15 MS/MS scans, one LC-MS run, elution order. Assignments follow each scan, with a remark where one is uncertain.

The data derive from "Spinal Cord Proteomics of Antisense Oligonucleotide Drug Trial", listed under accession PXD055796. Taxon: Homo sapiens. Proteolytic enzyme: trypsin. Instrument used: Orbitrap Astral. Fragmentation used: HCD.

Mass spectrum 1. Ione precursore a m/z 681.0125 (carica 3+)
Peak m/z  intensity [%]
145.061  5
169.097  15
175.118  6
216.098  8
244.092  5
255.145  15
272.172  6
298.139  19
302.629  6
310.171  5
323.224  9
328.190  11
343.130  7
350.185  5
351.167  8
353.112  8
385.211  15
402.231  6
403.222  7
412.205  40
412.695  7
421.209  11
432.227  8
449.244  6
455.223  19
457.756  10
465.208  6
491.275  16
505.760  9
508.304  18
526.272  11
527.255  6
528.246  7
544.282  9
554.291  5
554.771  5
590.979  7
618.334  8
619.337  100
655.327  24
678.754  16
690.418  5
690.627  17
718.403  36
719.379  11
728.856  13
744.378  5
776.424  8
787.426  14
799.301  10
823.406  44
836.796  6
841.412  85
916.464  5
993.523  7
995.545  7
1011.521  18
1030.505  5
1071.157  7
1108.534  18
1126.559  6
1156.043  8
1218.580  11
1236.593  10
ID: [+304.2071]-GEQVSQN[-17.0265]GLPAEQGSPR, 45% / [+304.2071]-GEQVSQ[-17.0265]NGLPAEQGSPR, 30%
The doubt is over which residue is modified.
Peak assignments (first sequence): y1 = 175.118, y2 = 272.172, y5 = 544.282, y8 = 841.412, y8++ = 421.209, y10 = 1011.521, y11 = 1108.534, y11++ = 554.771, y12 = 1236.593, b2 = 491.275, b3 = 619.337, b4 = 718.403, b7 = 1030.505, y2-NH3 = 255.145, y5-H2O = 526.272, y5-NH3 = 527.255, y8-H2O = 823.406, y8-H2O++ = 412.205, y8-NH3++ = 412.695, y10-H2O = 993.523, y12-H2O = 1218.580, b5-H2O = 787.426, b6-NH3 = 916.464, int(GS) = 145.061, int(PA) = 169.097, int(SQ) = 216.098, int(PAE) = 298.139

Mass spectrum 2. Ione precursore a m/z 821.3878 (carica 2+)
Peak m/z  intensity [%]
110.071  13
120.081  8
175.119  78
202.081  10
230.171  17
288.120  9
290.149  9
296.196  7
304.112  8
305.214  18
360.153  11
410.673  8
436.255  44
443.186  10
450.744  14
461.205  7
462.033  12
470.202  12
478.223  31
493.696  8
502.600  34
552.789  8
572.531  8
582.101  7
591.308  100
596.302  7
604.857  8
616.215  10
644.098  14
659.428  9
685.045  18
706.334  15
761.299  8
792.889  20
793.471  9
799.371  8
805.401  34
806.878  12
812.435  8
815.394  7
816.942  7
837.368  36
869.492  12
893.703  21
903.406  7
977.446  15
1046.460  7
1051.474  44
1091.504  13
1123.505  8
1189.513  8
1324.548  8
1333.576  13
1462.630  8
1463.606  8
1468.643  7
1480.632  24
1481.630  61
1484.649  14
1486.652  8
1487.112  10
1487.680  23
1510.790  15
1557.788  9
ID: [+304.2071]-MNN[+0.9840]GDVDLTSDR, 60% / [+304.2071]-MN[+0.9840]NGDVDLTSDR, 35%
The doubt is over which residue is modified.
Protein's organism: Homo sapiens
Peak assignments (first sequence): y1 = 175.119, y2 = 290.149, y4 = 478.223, y5 = 591.308, y6 = 706.334, y7 = 805.401, y9 = 977.446, b1 = 436.255, b5 = 837.368, b7 = 1051.474, y3-NH3 = 360.153, y8-NH3 = 903.406, int(TSD) = 304.112, tag ion = 305.214

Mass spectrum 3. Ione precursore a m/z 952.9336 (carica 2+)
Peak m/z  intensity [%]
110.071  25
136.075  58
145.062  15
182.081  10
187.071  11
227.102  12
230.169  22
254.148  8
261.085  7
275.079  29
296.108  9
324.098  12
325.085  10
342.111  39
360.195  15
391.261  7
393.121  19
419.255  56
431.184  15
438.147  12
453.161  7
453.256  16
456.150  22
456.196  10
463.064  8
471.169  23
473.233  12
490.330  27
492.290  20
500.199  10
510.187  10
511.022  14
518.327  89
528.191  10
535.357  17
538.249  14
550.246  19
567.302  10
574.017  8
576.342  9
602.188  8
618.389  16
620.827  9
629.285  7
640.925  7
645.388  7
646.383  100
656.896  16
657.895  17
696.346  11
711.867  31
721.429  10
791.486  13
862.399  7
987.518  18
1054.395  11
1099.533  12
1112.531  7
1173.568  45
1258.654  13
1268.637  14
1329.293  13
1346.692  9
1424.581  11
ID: [+304.2071]-NVQPEDEGIYNC[+57.0215]Y, 99%
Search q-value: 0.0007
Protein's organism: Homo sapiens
Termini: one end was not made by the enzyme
Peak assignments: y1 = 182.081, y2 = 342.111, y3 = 456.150, b1 = 419.255, b2 = 518.327, b3 = 646.383, b8 = 1173.568, y2-H2O = 324.098, y4-NH3 = 602.188, b9-H2O = 1268.637, a1 = 391.261, a2 = 490.330, a3 = 618.389, int(EG) = 187.071, int(PE) = 227.102, int(NC[+57.0215]) = 275.079, int(PEDE) = 471.169, int(PEDEG) = 528.191, imm Y = 136.075

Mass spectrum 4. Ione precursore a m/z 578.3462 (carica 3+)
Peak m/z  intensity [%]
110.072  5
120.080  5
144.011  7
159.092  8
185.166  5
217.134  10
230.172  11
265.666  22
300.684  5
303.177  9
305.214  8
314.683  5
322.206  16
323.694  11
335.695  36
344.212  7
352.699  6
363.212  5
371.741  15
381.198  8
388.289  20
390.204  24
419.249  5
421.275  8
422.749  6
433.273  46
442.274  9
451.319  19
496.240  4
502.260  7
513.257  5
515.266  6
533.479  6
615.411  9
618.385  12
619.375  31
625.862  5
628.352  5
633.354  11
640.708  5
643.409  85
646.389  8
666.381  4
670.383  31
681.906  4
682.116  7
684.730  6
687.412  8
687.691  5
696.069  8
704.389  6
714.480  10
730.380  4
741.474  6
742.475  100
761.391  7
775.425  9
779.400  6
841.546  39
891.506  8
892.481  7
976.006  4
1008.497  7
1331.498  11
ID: [+304.2071]-GAPLVVIC[+57.0215]Q[-17.0265]GK[+304.2071], 75%
Peak assignments: y1 = 451.319, y3 = 619.375, y4 = 779.400, y4++ = 390.204, y5 = 892.481, b2 = 433.273, b4 = 643.409, b5 = 742.475, b6 = 841.546, y4-H2O = 761.391, a4 = 615.411, a5 = 714.480, tag ion = 305.214

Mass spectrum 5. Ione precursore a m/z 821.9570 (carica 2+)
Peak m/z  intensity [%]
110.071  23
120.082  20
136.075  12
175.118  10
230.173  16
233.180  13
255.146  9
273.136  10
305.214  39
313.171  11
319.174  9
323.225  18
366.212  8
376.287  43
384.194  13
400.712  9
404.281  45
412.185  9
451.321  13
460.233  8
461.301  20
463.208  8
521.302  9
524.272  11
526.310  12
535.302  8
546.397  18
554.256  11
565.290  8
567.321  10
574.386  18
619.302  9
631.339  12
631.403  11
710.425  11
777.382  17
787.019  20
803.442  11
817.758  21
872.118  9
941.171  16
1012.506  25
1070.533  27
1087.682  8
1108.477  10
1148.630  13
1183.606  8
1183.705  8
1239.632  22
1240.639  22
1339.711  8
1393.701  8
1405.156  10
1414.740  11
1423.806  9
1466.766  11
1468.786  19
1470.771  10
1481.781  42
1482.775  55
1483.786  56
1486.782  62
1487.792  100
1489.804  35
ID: [+304.2071]-VGLGPGPMGLMGPR, 65%
Peak assignments: y1 = 175.118, y4 = 460.233, y10 = 1012.506, y13 = 1239.632, b1 = 404.281, b2 = 461.301, b3 = 574.386, b4 = 631.403, b13 = 1468.786, y2-NH3 = 255.146, a1 = 376.287, a3 = 546.397, tag ion = 305.214, y13 isotope = 1240.639

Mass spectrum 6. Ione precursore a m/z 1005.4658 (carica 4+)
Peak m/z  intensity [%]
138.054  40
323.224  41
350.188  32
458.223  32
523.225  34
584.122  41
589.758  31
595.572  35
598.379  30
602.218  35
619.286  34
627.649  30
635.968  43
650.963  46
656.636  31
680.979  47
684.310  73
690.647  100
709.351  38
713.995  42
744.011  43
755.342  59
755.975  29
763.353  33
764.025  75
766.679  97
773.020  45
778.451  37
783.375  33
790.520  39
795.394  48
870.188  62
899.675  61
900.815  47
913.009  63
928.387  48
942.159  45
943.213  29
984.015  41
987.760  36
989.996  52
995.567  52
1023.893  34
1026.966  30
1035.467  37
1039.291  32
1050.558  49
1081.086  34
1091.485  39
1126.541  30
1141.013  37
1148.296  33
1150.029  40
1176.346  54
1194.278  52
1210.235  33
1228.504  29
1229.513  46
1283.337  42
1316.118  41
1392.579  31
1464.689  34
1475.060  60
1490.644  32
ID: [+304.2071]-M[+15.9949]YFLTAHHC[+57.0215]GMGTASTAASIVVYWNYQNSTC[+57.0215]R picked at isotope +1, 55%
Peak assignments: y4 = 523.225, y7 = 928.387, y9 = 1228.504, y11 = 1490.644, y9 isotope = 1229.513

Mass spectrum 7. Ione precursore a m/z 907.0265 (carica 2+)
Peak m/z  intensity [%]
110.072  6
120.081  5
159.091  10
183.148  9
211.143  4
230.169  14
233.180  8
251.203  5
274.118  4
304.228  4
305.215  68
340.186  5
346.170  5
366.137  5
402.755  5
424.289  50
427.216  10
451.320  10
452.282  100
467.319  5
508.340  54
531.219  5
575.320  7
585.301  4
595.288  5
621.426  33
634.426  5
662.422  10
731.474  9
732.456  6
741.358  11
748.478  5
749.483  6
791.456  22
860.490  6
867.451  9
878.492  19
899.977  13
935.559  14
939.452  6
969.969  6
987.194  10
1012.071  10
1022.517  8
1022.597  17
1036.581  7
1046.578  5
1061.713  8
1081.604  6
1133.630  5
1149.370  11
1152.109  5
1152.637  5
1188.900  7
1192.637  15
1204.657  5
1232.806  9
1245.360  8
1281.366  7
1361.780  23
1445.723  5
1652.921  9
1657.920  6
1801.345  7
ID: [+304.2071]-FPLESWQIGK[+304.2071], 99%
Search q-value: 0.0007
Protein's organism: Homo sapiens
Termini: one end was not made by the enzyme
Peak assignments: y1 = 451.320, y2 = 508.340, y3 = 621.426, y4 = 749.483, y5 = 935.559, y6 = 1022.597, y9 = 1361.780, b1 = 452.282, b3 = 662.422, b4 = 791.456, b5 = 878.492, b7 = 1192.637, y4-H2O = 731.474, y4-NH3 = 732.456, y7-H2O = 1133.630, b5-H2O = 860.490, b6-H2O = 1046.578, a1 = 424.289, a3 = 634.426, int(PL-CO) = 183.148, int(PL) = 211.143, int(SW) = 274.118, int(PLE) = 340.186, int(PLES) = 427.216, int(ESWQ) = 531.219, int(PLESWQ) = 741.358, imm F = 120.081, imm W = 159.091, tag ion = 305.215

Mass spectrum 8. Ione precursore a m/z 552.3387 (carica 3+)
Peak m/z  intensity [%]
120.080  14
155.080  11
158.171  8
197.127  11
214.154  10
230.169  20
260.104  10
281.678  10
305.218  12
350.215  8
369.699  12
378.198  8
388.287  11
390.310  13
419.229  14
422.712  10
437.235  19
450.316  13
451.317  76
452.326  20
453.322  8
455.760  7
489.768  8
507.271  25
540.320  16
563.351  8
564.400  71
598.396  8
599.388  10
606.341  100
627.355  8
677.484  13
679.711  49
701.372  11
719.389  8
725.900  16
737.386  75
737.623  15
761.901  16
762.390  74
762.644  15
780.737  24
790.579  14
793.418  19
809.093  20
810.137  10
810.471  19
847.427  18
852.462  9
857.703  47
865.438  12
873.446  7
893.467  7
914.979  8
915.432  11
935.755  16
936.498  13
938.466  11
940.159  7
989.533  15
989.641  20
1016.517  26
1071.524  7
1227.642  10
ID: [+304.2071]-SDVMQLLLK[+304.2071], 99%
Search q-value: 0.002
Protein's organism: Homo sapiens
Termini: one end was not made by the enzyme
Peak assignments: y1 = 451.317, y2 = 564.400, y3 = 677.484, y4 = 790.579, b2 = 507.271, b3 = 606.341, b4 = 737.386, b5 = 865.438, b5-H2O = 847.427

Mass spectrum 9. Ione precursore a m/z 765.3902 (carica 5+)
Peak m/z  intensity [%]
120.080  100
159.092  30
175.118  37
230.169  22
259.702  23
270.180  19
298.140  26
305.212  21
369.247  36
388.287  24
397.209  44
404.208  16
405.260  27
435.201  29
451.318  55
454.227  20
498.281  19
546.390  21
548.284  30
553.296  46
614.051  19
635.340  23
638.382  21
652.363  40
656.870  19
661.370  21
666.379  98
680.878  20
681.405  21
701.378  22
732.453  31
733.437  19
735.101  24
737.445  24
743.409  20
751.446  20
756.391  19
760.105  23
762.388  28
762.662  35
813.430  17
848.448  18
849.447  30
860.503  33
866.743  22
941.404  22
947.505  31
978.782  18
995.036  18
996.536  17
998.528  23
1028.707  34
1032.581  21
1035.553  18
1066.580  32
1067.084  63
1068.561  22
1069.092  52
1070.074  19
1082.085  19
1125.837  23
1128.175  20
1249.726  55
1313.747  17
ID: [+304.2071]-KLADQC[+57.0215]TGLQGFLVFHSFGGGTGSGFTSLLMER, 80%
Peak assignments: y1 = 175.118, y3 = 435.201, y4 = 548.284, y5 = 661.370, y7 = 849.447, b2 = 546.390, b4 = 732.453, b5 = 860.503, b10-H2O++ = 701.378, imm F = 120.080, tag ion = 305.212

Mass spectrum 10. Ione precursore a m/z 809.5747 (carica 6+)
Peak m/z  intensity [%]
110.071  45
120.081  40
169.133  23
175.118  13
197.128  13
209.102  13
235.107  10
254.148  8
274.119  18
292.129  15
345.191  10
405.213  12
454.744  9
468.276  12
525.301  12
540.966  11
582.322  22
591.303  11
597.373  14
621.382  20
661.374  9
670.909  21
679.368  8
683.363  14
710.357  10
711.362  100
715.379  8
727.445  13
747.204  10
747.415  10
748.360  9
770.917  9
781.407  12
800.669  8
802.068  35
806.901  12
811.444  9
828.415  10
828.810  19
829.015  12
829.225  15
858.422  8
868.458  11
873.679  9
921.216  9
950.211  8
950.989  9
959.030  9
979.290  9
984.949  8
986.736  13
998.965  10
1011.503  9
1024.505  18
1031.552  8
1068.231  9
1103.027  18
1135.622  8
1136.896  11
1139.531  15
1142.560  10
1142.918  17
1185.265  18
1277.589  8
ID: [+304.2071]-YGGEPVGSFVQPC[+57.0215]LRPLMPAIAHALFMDITHDNEC[+57.0215]PIVHR picked at isotope +3, 90%
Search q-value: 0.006
Protein's organism: Homo sapiens
Peak assignments: y1 = 175.118, y5 = 621.382, y6 = 781.407, y8 = 1024.505, y9 = 1139.531, y16++ = 998.965, y18++ = 1103.027, b1 = 468.276, b2 = 525.301, b3 = 582.322, b4 = 711.362, a4 = 683.363, int(PVG) = 254.148, int(GSF-H2O) = 274.119, int(GSF) = 292.129, imm H = 110.071, imm F = 120.081

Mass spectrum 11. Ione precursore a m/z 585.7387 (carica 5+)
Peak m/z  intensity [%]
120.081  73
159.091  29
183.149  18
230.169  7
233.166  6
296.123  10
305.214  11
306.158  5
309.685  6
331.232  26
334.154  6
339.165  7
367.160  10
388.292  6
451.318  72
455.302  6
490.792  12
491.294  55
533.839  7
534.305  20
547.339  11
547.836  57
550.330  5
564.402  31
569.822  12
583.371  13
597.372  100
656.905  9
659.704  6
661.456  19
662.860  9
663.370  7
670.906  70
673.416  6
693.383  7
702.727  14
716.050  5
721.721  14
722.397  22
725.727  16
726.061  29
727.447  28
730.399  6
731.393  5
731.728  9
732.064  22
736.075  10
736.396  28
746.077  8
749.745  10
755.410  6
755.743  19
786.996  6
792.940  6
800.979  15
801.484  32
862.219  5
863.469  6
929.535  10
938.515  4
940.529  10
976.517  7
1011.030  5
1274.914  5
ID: [+304.2071]-K[+304.2071]EDLVFIFWAPESAPLK[+304.2071] with a sodium ion in place of a proton (+21.982 Da) (unlocalised), 90%
Peak assignments: y1 = 451.318, y2 = 564.402, y3 = 661.456, y3++ = 331.232, y7++ = 534.305, y8++ = 569.822, y9++ = 662.860, y10++ = 736.396, y11++ = 792.940, b3++ = 491.294, b4++ = 547.836, b5++ = 597.372, b6++ = 670.906, b7++ = 727.447, b8++ = 800.979, b10++ = 929.535, int(FW-CO) = 306.158, int(FW) = 334.154, imm F = 120.081, imm W = 159.091, tag ion = 305.214

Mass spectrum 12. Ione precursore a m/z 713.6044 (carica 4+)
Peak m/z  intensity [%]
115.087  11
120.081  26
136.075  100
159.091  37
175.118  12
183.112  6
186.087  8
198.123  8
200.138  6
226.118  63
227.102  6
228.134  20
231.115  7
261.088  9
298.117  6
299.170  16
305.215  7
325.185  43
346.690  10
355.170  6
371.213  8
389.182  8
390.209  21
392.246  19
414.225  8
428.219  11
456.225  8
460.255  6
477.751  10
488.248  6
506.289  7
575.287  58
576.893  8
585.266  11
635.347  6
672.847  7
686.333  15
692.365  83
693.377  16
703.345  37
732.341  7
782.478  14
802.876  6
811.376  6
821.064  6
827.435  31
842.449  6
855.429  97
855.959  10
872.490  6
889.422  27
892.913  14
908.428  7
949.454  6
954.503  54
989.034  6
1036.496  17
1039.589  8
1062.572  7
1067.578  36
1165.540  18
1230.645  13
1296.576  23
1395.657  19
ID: [+304.2071]-SWGGYVLYPQVMEFWQGQTNR picked at isotope +1, 99%
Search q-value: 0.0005
Protein's organism: Homo sapiens
Peak assignments: y1 = 175.118, y3 = 390.209, y5 = 575.287, y6 = 703.345, y7 = 889.422, y8 = 1036.496, y9 = 1165.540, y10 = 1296.576, y11 = 1395.657, b1 = 392.246, b3 = 635.347, b4 = 692.365, b5 = 855.429, b6 = 954.503, b7 = 1067.578, b8 = 1230.645, y6-NH3 = 686.333, a5 = 827.435, a7 = 1039.589, int(QG) = 186.087, int(PQ-CO) = 198.123, int(QV-CO) = 200.138, int(PQ) = 226.118, int(QV) = 228.134, int(VM) = 231.115, int(ME) = 261.088, int(PQV) = 325.185, int(YPQ) = 389.182, int(PQVM) = 456.225, int(YPQV) = 488.248, int(PQVME) = 585.266, int(PQVMEF) = 732.341, imm F = 120.081, imm Y = 136.075, imm W = 159.091, tag ion = 305.215

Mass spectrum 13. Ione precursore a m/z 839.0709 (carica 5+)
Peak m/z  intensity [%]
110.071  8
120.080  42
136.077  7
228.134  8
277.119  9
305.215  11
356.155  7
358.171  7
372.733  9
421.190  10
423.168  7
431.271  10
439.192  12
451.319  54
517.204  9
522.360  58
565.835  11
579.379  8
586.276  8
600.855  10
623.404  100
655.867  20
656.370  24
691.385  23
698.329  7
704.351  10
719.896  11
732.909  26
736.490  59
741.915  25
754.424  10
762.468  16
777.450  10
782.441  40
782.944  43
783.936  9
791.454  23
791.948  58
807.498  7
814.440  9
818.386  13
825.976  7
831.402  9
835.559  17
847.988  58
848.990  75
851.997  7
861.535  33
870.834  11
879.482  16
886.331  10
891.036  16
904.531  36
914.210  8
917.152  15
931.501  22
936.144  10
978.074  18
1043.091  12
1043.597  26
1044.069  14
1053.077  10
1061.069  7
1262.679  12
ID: [+304.2071]-GITSVVPSHQATVLLFEPSNGTLLAVMDGNVITAK[+304.2071] picked at isotope +3, 90%
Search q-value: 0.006
Protein's organism: Homo sapiens
Peak assignments: y1 = 451.319, y2 = 522.360, y3 = 623.404, y4 = 736.490, y5 = 835.559, y18++ = 1053.077, b5 = 762.468, b6 = 861.535, b10++ = 655.867, b11++ = 691.385, b12++ = 741.915, b13++ = 791.454, b14++ = 847.988, b15++ = 904.531, b16++ = 978.074, y18-H2O++ = 1044.069, b12-H2O++ = 732.909, b13-H2O++ = 782.441, b13-NH3++ = 782.944, int(FE) = 277.119, int(PSNG) = 356.155, imm H = 110.071, imm F = 120.080, tag ion = 305.215, b10++ isotope = 656.370

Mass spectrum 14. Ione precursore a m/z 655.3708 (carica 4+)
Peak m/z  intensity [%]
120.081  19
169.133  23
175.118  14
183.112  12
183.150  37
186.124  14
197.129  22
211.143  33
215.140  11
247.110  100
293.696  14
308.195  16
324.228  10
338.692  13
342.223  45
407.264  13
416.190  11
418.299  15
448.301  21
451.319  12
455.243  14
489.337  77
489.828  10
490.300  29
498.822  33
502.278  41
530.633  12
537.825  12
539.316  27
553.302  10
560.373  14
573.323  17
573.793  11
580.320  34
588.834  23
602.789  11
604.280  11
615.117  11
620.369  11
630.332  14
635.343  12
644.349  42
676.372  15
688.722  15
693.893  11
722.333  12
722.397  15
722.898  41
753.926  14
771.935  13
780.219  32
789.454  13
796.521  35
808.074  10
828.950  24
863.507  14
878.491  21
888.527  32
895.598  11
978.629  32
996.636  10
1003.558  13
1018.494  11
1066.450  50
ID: [+304.2071]-YAHLVDVGQVGVNVPIPVPLPM, 99%
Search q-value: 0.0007
Protein's organism: Homo sapiens
Termini: one end was not made by the enzyme
Peak assignments: y2 = 247.110, y8 = 863.507, b2 = 539.316, b3 = 676.372, b3++ = 338.692, b4 = 789.454, b5 = 888.527, b6 = 1003.558, b6++ = 502.278, b8++ = 580.320, b9++ = 644.349, b10++ = 693.893, b11++ = 722.397, b12++ = 771.935, b13++ = 828.950, b14++ = 878.491, b9-H2O++ = 635.343, int(PIP) = 308.195, int(VPIP) = 407.264

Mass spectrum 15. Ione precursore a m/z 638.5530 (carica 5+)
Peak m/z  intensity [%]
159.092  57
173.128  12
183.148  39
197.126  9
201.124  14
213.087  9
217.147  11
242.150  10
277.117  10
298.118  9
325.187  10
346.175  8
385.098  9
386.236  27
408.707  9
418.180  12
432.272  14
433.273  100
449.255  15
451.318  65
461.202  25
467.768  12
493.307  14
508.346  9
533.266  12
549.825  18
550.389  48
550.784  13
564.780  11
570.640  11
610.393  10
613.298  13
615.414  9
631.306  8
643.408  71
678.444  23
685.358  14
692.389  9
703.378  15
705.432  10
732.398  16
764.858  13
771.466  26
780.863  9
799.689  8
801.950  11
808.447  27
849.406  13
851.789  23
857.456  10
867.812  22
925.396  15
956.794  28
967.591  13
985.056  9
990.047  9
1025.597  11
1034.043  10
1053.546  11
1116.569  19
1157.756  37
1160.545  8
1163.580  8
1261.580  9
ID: [+304.2071]-QPIQITMPFTDIGTFETVWQVK[+304.2071] picked at isotope +1, 90%
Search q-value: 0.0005
Protein's organism: Homo sapiens
Peak assignments: y1 = 451.318, y2 = 550.389, y3 = 678.444, b1 = 433.273, b3 = 643.408, b4 = 771.466, b6-H2O = 967.591, a3 = 615.414, int(ITM) = 346.175, int(PFTD) = 461.202, int(PFTDIG) = 631.306, imm W = 159.092